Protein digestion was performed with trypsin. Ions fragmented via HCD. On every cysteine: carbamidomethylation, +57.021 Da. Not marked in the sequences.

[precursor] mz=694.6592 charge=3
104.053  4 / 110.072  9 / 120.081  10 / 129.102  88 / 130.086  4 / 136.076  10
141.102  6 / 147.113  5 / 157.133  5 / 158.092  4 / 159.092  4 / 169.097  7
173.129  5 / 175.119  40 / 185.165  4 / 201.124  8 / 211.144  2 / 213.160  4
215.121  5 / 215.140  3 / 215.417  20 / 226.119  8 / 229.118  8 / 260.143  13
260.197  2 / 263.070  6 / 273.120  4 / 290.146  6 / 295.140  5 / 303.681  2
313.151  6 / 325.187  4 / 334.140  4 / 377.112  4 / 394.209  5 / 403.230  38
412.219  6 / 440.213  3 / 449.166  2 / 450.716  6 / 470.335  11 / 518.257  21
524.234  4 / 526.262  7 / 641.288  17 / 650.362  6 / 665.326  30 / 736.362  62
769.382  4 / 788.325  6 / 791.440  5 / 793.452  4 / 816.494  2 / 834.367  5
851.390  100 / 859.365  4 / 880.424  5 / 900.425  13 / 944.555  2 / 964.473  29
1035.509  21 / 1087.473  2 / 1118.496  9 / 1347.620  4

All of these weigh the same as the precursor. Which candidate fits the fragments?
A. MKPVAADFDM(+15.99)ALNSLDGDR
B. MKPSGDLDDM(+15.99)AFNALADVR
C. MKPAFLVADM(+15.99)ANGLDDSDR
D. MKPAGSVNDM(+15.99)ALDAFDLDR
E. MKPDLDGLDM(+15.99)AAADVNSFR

Pick D, MKPAGSVNDM(+15.99)ALDAFDLDR. Matched b and y ions stand at 3 for A, 2 for B, 3 for C, 14 for D and 3 for E.

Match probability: 98%
Labelled peaks: 175.119 is y1 | 290.146 is y2 | 403.230 is y3 | 518.257 is y4 | 665.326 is y5 | 736.362 is y6 | 851.390 is y7 | 964.473 is y8 | 1035.509 is y9 | 260.143 is b2 | 900.425 is b9 | 450.716 is b9²⁺ | 524.234 is b10²⁺ | 1118.496 is b11 | 158.092 is y1-NH3 | 273.120 is y2-NH3 | 834.367 is y7-NH3 | 1347.620 is y12-CH4SO | 141.102 is internal PA-CO | 169.097 is internal PA | 201.124 is internal LD-CO | 226.119 is internal PAG | 229.118 is internal LD | 263.070 is internal DM(+15.99) | 313.151 is internal PAGS | 334.140 is internal DAF | 377.112 is internal NDM(+15.99) | 412.219 is internal PAGSV | 449.166 is internal DAFD | 526.262 is internal PAGSVN | 104.053 is imm M | 120.081 is imm F